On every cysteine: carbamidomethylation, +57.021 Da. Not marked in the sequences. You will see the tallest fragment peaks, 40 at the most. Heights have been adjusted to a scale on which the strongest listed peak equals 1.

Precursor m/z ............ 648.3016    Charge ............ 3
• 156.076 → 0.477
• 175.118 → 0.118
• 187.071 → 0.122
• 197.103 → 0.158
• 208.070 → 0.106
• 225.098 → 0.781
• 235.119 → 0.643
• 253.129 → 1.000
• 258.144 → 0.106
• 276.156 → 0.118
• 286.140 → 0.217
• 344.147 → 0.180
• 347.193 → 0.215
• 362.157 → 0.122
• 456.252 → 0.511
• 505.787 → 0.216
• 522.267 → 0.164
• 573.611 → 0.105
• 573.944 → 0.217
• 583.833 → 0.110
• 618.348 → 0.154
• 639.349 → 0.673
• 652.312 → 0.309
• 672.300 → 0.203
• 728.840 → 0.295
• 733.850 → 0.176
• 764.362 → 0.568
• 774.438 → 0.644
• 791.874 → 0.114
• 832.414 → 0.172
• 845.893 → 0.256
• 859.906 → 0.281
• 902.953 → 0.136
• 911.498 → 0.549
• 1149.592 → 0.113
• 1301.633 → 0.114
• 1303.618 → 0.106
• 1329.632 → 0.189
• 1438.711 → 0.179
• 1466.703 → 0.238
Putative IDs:
1. SHHGEHERPEFIAYPH: probable
Mass error: -2.1 ppm
Matched intensity: 44%
Taxon: Homo sapiens
Measured neutral mass: 1941.883 Da
Residues whose order the peaks leave open: S1-H2, G4-F11
Fragment ions: 253.129 -> y2; 225.098 -> b2; 235.119 -> y2-H2O; 764.362 -> b13++; 156.076 -> y1; 728.840 -> b12++; 859.906 -> y14++; 845.893 -> b14++; 672.300 -> b11++; 344.147 -> b3-H2O; 197.103 -> a2; 362.157 -> b3

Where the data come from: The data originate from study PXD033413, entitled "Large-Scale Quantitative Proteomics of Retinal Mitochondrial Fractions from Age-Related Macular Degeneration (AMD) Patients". Sample: Homo sapiens. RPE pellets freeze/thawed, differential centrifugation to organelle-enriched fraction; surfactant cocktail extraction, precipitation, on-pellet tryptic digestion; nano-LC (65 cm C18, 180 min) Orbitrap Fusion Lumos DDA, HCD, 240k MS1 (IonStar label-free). Sample details: material: retinal pigment epithelium, organelle-enriched fraction; clinical group: no AMD (Minnesota Grading System stage 1). Digestion was done with trypsin. The peptides were measured on Orbitrap Fusion Lumos.